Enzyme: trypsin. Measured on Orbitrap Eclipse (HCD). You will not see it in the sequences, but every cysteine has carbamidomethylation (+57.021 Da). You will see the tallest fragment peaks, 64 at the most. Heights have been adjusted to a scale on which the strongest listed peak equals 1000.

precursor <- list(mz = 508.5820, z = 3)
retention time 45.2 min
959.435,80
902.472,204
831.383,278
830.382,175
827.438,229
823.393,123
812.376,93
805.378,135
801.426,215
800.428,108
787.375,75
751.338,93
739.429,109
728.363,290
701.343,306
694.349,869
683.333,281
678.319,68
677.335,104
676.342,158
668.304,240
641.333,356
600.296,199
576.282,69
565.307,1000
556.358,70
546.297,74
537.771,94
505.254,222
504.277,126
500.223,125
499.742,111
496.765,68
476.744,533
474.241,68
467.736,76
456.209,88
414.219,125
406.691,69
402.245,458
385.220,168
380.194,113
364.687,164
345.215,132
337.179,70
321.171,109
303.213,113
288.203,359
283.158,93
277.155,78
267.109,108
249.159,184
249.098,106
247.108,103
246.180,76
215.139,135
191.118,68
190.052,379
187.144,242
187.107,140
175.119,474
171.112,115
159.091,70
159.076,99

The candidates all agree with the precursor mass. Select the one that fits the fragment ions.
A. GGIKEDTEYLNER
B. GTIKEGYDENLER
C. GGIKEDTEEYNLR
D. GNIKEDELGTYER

Answer C: GGIKEDTEEYNLR.

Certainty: 99%
Ions assigned:
mz,ion
175.119,y1 +R
288.203,y2 +L
402.245,y3 +N
565.307,y4 +Y
283.158,y4 2+
694.349,y5 +E
823.393,y6 +E
600.296,b6
701.343,b7 +T
830.382,b8 +E
959.435,b9 +E
385.220,y3-NH3
676.342,y5-H2O
805.378,y6-H2O
683.333,b7-H2O
812.376,b8-H2O
406.691,b8-H2O 2+
171.112,internal GI